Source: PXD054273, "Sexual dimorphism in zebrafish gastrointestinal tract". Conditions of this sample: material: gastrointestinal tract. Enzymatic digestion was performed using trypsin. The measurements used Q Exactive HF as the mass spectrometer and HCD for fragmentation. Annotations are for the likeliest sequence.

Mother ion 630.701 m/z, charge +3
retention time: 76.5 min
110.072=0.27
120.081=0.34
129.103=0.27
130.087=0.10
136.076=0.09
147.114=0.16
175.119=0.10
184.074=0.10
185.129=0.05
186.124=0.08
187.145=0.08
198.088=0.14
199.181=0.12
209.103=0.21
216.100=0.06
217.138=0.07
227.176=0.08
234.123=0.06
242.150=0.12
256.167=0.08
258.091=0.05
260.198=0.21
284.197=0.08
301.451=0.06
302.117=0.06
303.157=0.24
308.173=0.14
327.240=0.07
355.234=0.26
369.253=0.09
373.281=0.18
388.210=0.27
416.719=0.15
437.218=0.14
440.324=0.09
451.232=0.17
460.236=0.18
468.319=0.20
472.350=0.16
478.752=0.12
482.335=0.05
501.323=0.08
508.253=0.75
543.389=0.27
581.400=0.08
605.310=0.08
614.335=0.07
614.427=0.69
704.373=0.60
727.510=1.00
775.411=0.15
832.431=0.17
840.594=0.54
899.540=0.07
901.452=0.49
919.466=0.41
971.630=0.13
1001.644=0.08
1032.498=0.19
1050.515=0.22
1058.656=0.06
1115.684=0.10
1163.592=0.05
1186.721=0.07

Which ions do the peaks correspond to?
| m/z | ion |
|---|---|
| 727.510 | y7 |
| 508.253 | b5 |
| 614.427 | y6 |
| 704.373 | b7 |
| 840.594 | y8 |
| 901.452 | b10-H2O |
| 919.466 | b10 |
| 388.210 | b8++ |
| 543.389 | y5 |
| 110.072 | imm H |
| 129.103 | y1-H2O |
| 355.234 | int. LAAV |
| 303.157 | b6++ |
| 1050.515 | b11 |
| 260.198 | y2 |
| 209.103 | b2 |
| 1032.498 | b11-H2O |
| 460.236 | b10++ |
| 373.281 | y3 |
| 451.232 | b10-H2O++ |
| 832.431 | b9 |
| 147.114 | y1 |
| 472.350 | y4 |
| 416.719 | b9++ |
| 775.411 | b8 |
| 198.088 | int. AGS-H2O |
| 437.218 | b4 |
| 308.173 | b3 |
| 971.630 | y9 |
| 199.181 | int. IL-CO |
| 242.150 | int. AAV |
| 130.087 | y1-NH3 |
| 1115.684 | y11 |
| 369.253 | int. ILAA |
| 227.176 | int. IL |
| 187.145 | y3++ |
| 256.167 | int. LAA |
| 284.197 | int. AVL |
| 605.310 | b6 |
| 1186.721 | y12 |
| 216.100 | int. AGS |
| 1058.656 | y10 |
| 185.129 | int. LA |
| 1163.592 | b12 |

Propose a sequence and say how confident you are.
AHVEAPVAGSMILAAVLLK
Confidence: high

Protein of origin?
NADH-ubiquinone oxidoreductase chain 4 (mt-nd4, Q9MIY1), residues 220 to 238.

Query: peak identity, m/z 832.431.
Ion b9 is the peak at m/z 832.431: the first 9 residues (AHVEAPVAG), charge 1+.